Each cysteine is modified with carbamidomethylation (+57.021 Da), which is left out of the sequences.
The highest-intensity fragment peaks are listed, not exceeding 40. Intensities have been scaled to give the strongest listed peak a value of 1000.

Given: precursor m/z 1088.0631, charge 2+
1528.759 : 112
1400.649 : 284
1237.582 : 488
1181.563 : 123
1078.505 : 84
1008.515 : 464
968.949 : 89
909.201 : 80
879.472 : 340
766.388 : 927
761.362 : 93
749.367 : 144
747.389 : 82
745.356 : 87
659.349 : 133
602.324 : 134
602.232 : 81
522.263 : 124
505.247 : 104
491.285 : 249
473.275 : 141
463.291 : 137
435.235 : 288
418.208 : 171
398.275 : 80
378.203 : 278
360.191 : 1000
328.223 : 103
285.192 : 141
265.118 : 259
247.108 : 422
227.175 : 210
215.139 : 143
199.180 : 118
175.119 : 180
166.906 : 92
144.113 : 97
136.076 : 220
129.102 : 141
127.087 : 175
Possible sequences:
1. YTILIK[+43.0058]YGGDEIPFSPYR (prob. 99%)
PTMs: carbamylation on K6
Mass error: +3.1 ppm
Protein: Filamin-A (FLNA, P21333)
Position in protein: 1616-1633
Taxon: Homo sapiens
Peak labels: imm(Y) 136.076; y1 175.119; internal IL-CO 199.180; internal TI 215.139; internal IL 227.175; b2-H2O 247.108; b2 265.118; internal IK[+43.0058] 285.192; internal TIL 328.223; b3-H2O 360.191; b3 378.203; internal LIK[+43.0058] 398.275; y3-NH3 418.208; y3 435.235; a4 463.291; b4-H2O 473.275; b4 491.285; y4 522.263; y6-NH3 749.367; y6 766.388; y7 879.472; y8 1008.515; y11 1237.582; y12 1400.649

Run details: Sample species: Homo sapiens. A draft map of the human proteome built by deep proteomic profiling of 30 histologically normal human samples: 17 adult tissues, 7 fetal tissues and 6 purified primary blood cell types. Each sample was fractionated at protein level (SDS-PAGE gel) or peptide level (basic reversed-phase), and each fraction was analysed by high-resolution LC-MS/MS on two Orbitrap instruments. Conditions of this sample: clinical group: histologically normal; time: adult; material: CD4+ T cells; extract: SDS-PAGE gel protein fractionation; method: gel fractionation, LTQ Orbitrap Velos; fraction: 39. Protease for the digest: trypsin. Fragmented by HCD.